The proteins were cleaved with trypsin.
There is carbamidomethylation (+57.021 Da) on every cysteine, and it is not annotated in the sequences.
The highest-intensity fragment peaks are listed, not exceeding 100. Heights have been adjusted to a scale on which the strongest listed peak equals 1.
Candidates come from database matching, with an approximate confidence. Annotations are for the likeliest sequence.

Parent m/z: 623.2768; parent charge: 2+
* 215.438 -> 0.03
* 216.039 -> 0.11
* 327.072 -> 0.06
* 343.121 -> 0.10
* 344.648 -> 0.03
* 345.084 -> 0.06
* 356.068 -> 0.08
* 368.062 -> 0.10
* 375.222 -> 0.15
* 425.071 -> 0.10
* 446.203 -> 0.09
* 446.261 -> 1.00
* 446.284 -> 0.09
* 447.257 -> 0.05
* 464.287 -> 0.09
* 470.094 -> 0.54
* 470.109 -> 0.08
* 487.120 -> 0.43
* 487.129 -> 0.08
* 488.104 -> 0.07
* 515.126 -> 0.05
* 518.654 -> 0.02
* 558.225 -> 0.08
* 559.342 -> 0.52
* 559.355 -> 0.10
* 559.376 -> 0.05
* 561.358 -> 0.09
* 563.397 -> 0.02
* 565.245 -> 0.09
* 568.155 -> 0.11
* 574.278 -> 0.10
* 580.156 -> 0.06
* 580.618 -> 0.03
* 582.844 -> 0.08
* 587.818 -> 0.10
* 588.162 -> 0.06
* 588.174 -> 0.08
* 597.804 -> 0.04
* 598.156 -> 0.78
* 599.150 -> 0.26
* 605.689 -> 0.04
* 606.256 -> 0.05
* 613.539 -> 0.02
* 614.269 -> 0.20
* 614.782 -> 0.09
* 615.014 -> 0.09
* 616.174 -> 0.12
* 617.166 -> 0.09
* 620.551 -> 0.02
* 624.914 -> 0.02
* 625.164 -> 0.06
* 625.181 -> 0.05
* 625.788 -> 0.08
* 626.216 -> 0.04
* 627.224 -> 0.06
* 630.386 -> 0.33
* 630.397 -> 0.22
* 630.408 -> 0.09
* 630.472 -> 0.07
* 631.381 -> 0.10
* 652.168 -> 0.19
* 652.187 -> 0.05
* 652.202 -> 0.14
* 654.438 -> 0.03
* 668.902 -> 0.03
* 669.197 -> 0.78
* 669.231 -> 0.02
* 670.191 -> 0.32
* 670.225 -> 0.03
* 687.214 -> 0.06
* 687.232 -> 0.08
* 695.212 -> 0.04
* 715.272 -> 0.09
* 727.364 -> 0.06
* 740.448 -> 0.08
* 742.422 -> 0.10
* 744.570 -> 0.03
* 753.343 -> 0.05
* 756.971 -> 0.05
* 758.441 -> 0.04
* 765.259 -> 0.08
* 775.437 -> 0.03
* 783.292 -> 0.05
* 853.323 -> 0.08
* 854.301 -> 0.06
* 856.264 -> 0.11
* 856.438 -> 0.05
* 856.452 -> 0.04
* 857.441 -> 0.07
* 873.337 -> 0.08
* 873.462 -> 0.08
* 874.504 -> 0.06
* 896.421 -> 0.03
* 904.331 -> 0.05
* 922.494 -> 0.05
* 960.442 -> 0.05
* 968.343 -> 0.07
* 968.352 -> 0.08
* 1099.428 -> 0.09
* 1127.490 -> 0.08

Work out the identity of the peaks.
375.222 = y_3 +DLK, 446.261 = y_4 +A, 559.342 = y_5 +L, 630.386 = y_6 +A, 758.441 = y_7 +Q, 873.462 = y_8 +D, 488.104 = b_3 +EY[Phospho]D, 616.174 = b_4 +Q, 687.214 = b_5 +A, 1099.428 = b_9, 856.438 = y_8-NH3, 470.094 = b_3-H2O, 598.156 = b_4-H2O, 599.150 = b_4-NH3, 669.197 = b_5-H2O, 853.323 = b_7-H2O, 854.301 = b_7-NH3, 968.343 = b_8-H2O, 345.084 = a_2, 574.278 = precursor-H3PO4^2+, 614.269 = precursor-H2O^2+, 487.120 = Y[Phospho]DQ internal, 216.039 = Imm-Y(ph)

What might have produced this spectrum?
EY[Phospho]DQALADLK (very strong)

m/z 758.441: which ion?
Ion y_7 is the peak at m/z 758.441: the last 7 residues (QALADLK), charge 1+.

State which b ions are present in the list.
b3, b4, b5 and b9.

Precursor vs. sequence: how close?
The calculated m/z comes out at 623.2736, for an error of +5.2 ppm.

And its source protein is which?
Peptidyl-prolyl cis-trans isomerase D (PPID, Q08752), residues 322 to 331.